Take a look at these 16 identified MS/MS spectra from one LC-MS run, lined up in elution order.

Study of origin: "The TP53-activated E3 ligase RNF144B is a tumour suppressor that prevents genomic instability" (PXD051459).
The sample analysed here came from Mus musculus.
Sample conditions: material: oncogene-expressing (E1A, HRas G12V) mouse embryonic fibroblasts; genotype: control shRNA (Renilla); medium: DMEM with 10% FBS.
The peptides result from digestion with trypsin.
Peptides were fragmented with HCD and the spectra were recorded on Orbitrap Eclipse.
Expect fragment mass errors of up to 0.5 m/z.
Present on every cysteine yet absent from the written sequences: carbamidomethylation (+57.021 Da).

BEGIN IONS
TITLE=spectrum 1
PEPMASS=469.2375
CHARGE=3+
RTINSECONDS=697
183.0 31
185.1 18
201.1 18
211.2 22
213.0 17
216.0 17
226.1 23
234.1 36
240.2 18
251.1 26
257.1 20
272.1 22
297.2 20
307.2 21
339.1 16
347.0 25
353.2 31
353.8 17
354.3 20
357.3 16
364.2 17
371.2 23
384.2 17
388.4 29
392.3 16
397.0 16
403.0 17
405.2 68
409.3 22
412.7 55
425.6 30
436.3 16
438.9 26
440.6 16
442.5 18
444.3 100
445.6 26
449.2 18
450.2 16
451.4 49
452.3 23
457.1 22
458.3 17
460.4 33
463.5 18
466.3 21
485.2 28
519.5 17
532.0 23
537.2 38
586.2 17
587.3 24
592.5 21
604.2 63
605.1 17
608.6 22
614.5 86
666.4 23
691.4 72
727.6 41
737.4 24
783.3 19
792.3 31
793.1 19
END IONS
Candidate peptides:
- KPASTETSCPLSK [almost certain, 99%]
Share of listed intensity explained: 29%
Peak assignments: 216.0 [y2-H2O]; 226.1 [b2]; 234.1 [y2]; 297.2 [b3]; 347.0 [y3]; 384.2 [b4]; 444.3 [y4]; 463.5 [p-H2O(3+)]; 485.2 [b5]; 587.3 [y5-NH3 or b11(2+)]; 604.2 [y5]; 605.1 [y5 M+1]; 691.4 [y6]; 792.3 [y7]; 793.1 [y7 M+1]

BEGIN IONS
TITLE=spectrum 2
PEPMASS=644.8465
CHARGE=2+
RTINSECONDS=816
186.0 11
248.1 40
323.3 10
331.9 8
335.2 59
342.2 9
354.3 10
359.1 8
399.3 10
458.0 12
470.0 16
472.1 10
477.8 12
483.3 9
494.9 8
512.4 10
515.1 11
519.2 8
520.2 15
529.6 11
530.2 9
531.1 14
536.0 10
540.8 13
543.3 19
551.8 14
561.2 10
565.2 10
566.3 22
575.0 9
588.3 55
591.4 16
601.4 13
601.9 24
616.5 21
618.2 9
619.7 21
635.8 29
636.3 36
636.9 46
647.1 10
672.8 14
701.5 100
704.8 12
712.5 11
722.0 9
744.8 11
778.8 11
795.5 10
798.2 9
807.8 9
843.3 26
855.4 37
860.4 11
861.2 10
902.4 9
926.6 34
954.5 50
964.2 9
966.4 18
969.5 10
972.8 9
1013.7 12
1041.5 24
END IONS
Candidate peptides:
- RTIGSGEPGVSTK [almost certain, 99%]
Share of listed intensity explained: 36%
Peak assignments: 248.1 [y2]; 335.2 [y3]; 354.3 [b3-NH3]; 588.3 [y6]; 636.3 [p-H2O(2+)]; 701.5 [b7]; 855.4 [b9]; 954.5 [b10]; 1041.5 [b11]

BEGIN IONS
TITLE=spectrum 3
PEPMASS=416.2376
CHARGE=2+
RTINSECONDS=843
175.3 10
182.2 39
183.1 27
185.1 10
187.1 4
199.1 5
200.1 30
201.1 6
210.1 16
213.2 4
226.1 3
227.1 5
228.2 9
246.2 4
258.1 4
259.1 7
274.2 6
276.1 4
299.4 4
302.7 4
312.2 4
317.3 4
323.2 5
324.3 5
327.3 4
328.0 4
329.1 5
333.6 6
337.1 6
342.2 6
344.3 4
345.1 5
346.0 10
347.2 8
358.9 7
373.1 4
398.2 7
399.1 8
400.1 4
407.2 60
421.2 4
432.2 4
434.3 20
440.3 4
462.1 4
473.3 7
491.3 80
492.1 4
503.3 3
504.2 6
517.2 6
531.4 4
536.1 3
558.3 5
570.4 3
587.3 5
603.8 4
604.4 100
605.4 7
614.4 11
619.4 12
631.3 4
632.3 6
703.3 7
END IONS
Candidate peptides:
- QVLGSATR [almost certain, 99%]
Share of listed intensity explained: 56%
Peak assignments: 175.3 [y1]; 200.1 [a2]; 210.1 [b2-H2O]; 228.2 [b2]; 259.1 [y2-NH3]; 276.1 [y2]; 323.2 [b3-H2O]; 347.2 [y3]; 398.2 [b4]; 407.2 [p-H2O(2+)]; 434.3 [y4]; 473.3 [y5-H2O]; 491.3 [y5]; 492.1 [y5 M+1]; 587.3 [y6-NH3]; 604.4 [y6]; 605.4 [y6 M+1]

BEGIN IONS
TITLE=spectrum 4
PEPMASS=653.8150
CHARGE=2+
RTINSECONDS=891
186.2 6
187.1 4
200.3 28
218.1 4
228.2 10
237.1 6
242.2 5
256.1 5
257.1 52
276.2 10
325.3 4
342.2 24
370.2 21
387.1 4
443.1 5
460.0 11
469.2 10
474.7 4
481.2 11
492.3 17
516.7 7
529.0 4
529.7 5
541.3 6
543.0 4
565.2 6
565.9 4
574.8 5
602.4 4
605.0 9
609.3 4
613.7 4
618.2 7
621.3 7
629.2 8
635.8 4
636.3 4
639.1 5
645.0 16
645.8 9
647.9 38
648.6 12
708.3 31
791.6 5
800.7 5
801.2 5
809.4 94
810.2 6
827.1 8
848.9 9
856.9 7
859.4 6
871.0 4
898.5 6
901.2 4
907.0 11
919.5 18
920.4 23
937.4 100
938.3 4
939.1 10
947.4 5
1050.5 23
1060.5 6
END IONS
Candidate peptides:
- AANIQTSESETR [almost certain, 99%]
Share of listed intensity explained: 58%
Peak assignments: 257.1 [b3]; 276.2 [y2]; 342.2 [a4]; 370.2 [b4]; 469.2 [y8(2+)]; 481.2 [b5-NH3]; 492.3 [y4]; 621.3 [y5]; 645.0 [p-H2O(2+)]; 708.3 [y6]; 809.4 [y7]; 810.2 [y7 M+1]; 919.5 [y8-H2O]; 920.4 [y8-NH3]; 937.4 [y8]; 938.3 [y8 M+1]; 1050.5 [y9]

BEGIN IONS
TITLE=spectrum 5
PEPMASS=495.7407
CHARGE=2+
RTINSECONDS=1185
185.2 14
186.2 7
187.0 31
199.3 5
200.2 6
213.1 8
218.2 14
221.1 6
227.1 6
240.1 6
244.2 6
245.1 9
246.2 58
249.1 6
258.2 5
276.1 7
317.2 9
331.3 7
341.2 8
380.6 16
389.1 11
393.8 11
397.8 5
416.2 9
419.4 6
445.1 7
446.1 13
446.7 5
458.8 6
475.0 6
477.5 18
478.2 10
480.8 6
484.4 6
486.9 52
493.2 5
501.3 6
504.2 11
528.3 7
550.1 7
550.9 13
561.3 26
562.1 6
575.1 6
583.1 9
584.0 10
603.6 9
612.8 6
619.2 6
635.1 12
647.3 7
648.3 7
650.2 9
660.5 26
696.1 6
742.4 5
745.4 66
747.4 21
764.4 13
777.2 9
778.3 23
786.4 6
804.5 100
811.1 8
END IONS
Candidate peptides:
- GEGSGVDLEK [almost certain, 99%]
Share of listed intensity explained: 31%
Peak assignments: 187.0 [b2]; 276.1 [y2]; 389.1 [y3]; 486.9 [p-H2O(2+)]; 504.2 [y4]; 660.5 [y6]; 747.4 [y7]; 786.4 [y8-H2O]; 804.5 [y8]

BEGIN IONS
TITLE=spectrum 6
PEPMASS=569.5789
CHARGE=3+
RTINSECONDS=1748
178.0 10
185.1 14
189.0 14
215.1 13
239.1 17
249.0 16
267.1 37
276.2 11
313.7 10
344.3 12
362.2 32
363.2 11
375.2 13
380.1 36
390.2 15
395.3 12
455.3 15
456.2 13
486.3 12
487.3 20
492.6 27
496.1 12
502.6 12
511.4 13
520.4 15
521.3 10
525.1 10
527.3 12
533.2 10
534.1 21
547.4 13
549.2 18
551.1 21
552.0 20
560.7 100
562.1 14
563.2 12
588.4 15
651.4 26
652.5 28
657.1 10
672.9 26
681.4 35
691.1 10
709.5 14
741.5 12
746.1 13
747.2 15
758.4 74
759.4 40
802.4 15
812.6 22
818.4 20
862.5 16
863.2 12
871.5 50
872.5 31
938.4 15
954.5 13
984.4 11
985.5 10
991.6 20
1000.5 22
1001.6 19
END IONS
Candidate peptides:
- DSCSCLTAADVHSAGR [highly likely, 90%]
Share of listed intensity explained: 13%
Peak assignments: 185.1 [b2-H2O]; 215.1 [y2-NH3]; 362.2 [b6(2+)]; 390.2 [y4]; 527.3 [y5]; 672.9 [y13(2+)]; 741.5 [y7]; 812.6 [y8]; 984.4 [y10]

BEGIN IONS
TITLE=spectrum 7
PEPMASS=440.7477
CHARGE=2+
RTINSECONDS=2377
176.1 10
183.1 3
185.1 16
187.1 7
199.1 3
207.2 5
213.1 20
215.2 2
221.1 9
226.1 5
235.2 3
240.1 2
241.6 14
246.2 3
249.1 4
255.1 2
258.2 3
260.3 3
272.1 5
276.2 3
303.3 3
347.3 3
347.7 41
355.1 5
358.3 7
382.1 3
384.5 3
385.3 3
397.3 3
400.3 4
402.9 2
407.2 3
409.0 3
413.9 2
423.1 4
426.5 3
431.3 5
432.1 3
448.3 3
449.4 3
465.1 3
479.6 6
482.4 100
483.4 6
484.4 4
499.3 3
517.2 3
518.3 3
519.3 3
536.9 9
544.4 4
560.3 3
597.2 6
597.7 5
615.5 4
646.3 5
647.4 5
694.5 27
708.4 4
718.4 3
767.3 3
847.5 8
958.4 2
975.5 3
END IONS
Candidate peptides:
- SVPDPLPR [almost certain, 99%]
Share of listed intensity explained: 45%
Peak assignments: 187.1 [b2]; 241.6 [y4(2+)]; 272.1 [y2]; 347.7 [y6(2+)]; 385.3 [y3]; 482.4 [y4]; 483.4 [y4 M+1]; 694.5 [y6]

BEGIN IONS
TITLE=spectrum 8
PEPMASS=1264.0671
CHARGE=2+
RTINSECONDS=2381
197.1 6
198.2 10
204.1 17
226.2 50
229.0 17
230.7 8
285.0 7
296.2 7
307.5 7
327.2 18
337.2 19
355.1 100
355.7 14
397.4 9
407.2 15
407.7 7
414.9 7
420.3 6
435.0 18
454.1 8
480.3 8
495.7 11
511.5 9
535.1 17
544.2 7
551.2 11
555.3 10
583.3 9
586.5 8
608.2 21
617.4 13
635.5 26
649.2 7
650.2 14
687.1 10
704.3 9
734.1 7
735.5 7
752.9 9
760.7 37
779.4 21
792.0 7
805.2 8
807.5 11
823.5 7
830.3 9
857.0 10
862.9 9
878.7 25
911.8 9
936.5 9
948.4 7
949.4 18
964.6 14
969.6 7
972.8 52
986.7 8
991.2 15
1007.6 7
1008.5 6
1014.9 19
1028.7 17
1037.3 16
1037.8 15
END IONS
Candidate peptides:
- VEPQEPVVEPATENQESENNCK [highly likely, 90%]
Share of listed intensity explained: 20%
Peak assignments: 229.0 [b2]; 454.1 [b4]; 535.1 [y4]; 555.3 [a5]; 583.3 [b5]; 734.1 [y6-NH3]; 760.7 [y13(2+)]; 779.4 [b7]; 972.8 [y17(2+)]; 1007.6 [b9]

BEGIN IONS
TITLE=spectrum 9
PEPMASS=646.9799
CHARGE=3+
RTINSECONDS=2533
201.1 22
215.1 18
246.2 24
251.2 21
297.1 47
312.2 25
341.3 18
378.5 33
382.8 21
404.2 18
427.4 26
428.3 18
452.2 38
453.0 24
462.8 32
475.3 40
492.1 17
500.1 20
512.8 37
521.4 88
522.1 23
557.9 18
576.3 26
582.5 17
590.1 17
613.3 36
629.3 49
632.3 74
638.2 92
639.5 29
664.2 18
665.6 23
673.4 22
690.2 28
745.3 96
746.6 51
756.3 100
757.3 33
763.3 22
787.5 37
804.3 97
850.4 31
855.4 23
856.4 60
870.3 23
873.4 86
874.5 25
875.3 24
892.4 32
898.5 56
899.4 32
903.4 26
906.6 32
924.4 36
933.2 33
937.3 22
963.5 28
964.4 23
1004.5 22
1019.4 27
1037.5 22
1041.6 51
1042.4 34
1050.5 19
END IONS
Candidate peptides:
- AAPPQESGCPAQLEEQVK [highly likely, 90%]
Share of listed intensity explained: 25%
Peak assignments: 246.2 [y2]; 521.4 [y9(2+)]; 576.3 [b6-H2O]; 632.3 [y5]; 664.2 [b7-NH3 or y12-H2O(2+)]; 673.4 [y12(2+)]; 745.3 [y6]; 850.4 [y15(2+)]; 855.4 [y7-H2O]; 873.4 [y7]; 874.5 [y7 M+1]; 1041.6 [y9]

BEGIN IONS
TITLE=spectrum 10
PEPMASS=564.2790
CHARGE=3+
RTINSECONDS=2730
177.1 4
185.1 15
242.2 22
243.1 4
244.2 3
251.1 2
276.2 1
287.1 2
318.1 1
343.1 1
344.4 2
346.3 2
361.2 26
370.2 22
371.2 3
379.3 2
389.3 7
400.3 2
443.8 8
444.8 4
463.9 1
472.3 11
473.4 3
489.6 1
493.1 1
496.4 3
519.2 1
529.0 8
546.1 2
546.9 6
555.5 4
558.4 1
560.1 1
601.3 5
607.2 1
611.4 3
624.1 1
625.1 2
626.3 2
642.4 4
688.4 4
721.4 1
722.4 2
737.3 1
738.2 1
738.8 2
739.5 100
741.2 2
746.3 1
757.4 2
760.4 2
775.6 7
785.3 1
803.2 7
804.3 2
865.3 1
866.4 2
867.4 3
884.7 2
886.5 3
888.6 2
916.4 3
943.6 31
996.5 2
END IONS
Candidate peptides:
- MFSHDGAGLSSGAGGLVK [highly likely, 90%]
Share of listed intensity explained: 7%
Peak assignments: 601.3 [y7]; 688.4 [y8]; 775.6 [y9]; 803.2 [b8]; 804.3 [b8 M+1]; 916.4 [b9]

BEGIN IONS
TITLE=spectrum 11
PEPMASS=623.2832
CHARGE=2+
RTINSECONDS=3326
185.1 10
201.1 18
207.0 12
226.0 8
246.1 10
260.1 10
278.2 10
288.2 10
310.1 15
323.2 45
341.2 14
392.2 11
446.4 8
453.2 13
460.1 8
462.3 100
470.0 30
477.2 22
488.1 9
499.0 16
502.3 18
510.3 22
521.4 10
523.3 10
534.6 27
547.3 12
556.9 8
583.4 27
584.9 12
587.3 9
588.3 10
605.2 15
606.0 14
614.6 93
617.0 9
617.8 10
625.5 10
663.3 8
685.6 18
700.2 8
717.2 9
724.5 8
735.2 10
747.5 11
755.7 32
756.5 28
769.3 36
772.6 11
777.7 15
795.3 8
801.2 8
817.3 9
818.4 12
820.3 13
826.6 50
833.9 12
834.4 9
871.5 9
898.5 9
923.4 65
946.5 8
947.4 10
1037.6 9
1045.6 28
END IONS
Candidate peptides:
- (pyro)-QPNPGGELCYK [almost certain, 99%]
Share of listed intensity explained: 46%
Peak assignments: 310.1 [y2]; 323.2 [b3]; 392.2 [a4]; 453.2 [y3-NH3 or y8-H2O(2+)]; 462.3 [y8(2+)]; 470.0 [y3]; 477.2 [b5]; 583.4 [y4]; 614.6 [p-H2O(2+)]; 663.3 [b7]; 769.3 [y6]; 826.6 [y7]; 923.4 [y8]; 1037.6 [y9]

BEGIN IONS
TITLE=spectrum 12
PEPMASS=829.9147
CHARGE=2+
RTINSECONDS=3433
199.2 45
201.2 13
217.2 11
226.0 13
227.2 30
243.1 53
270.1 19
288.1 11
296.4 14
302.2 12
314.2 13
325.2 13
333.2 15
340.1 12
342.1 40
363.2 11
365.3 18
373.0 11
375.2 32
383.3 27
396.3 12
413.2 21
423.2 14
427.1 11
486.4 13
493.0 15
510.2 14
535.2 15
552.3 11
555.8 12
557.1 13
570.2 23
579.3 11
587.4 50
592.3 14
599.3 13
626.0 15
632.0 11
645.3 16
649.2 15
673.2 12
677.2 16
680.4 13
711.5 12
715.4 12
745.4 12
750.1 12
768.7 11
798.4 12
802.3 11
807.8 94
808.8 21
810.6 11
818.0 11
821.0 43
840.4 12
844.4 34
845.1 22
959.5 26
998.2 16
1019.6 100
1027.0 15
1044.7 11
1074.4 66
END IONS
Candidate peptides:
- LLSSIADDEQPDSIR [almost certain, 99%]
Share of listed intensity explained: 28%
Peak assignments: 199.2 [a2]; 227.2 [b2]; 288.1 [y2]; 314.2 [b3]; 375.2 [y3]; 486.4 [a5]; 587.4 [y5]; 715.4 [y6]; 821.0 [p-H2O(2+)]; 844.4 [y7]; 959.5 [y8]; 1074.4 [y9]

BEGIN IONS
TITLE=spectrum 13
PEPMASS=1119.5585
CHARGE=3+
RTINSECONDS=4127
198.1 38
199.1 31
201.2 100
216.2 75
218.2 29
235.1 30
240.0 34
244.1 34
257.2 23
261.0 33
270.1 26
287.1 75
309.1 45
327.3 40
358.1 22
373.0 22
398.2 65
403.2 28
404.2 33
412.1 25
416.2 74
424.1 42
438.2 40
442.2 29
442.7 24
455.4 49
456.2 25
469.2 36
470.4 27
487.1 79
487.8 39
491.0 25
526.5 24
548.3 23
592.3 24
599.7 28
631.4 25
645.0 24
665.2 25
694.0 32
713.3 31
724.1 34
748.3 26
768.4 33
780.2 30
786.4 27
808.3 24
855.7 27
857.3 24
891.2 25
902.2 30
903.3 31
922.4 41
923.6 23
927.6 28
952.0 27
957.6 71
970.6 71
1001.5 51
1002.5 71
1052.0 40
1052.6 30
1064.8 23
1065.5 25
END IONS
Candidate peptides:
- AESQAPAASQPSEPHPVLIPSININSETTENK [highly likely, 90%]
Share of listed intensity explained: 23%
Peak assignments: 201.2 [b2]; 261.0 [y2]; 270.1 [b3-H2O]; 416.2 [b4]; 487.1 [b5]; 592.3 [y5]; 808.3 [y7]; 922.4 [y8]; 923.6 [y8 M+1]; 957.6 [y27(3+)]; 1052.0 [y19(2+)]

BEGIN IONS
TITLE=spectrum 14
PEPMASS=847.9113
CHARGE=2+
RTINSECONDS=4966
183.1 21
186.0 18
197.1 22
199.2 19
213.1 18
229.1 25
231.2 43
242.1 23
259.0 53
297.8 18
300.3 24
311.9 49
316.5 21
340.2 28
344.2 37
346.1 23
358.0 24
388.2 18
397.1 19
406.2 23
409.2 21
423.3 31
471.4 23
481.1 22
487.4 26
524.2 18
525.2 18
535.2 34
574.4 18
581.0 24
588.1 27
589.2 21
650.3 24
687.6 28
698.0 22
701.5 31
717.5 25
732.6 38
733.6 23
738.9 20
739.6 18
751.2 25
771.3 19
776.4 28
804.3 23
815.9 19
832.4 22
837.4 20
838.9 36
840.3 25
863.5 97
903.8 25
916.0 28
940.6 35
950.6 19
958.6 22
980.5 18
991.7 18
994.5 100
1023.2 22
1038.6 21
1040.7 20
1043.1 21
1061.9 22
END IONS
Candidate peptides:
- EEVTELMSQIETSAK [almost certain, 99%]
Share of listed intensity explained: 33%
Peak assignments: 231.2 [a2]; 259.0 [b2]; 340.2 [b3-H2O]; 358.0 [b3]; 388.2 [y4-H2O]; 406.2 [y4]; 535.2 [y5]; 588.1 [b5]; 701.5 [b6]; 776.4 [y7]; 832.4 [b7]; 838.9 [p-H2O(2+)]; 863.5 [y8]; 994.5 [y9]

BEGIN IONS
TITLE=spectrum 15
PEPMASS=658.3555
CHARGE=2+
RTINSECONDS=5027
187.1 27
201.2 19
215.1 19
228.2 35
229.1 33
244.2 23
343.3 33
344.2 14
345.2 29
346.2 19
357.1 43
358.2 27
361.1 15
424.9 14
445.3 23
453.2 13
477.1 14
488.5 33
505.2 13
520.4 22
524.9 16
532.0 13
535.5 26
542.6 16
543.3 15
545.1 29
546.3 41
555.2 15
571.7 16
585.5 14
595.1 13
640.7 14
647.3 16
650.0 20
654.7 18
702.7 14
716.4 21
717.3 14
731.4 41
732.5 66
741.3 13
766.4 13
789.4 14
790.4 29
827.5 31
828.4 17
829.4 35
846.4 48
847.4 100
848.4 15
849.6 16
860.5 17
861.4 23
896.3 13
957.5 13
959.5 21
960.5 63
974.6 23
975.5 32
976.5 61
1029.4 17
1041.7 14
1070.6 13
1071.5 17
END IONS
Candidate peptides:
- LDQLDWTVGLR [almost certain, 98%]
Share of listed intensity explained: 17%
Peak assignments: 201.2 [a2]; 345.2 [y3]; 357.1 [b3]; 453.2 [b4-NH3]; 731.4 [y6]; 829.4 [y7-NH3]; 846.4 [y7]; 959.5 [y8]; 1070.6 [y9-NH3]

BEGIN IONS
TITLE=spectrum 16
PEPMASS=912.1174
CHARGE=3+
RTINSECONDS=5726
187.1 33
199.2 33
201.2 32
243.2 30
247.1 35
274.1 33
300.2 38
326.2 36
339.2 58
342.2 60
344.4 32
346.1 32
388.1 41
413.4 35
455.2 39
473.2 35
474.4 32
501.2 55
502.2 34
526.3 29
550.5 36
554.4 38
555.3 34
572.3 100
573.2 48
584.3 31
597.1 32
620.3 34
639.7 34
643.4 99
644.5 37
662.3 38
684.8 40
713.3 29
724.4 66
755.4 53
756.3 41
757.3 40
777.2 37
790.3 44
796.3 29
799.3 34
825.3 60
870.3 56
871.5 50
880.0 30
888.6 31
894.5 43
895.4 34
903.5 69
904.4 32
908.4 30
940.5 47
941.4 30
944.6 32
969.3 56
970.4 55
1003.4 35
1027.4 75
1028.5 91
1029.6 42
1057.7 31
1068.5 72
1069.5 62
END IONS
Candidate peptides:
- MPIPELDLSELEGLGLSDTPTYESK [highly likely, 90%]
Share of listed intensity explained: 18%
Peak assignments: 201.2 [a2]; 342.2 [b3]; 526.3 [y4]; 684.8 [y13(2+) or b12(2+)]; 713.3 [b13(2+)]; 724.4 [y6]; 796.3 [b7]; 825.3 [y7]; 940.5 [y8]; 941.4 [y8 M+1]; 1027.4 [y9 or y19(2+)]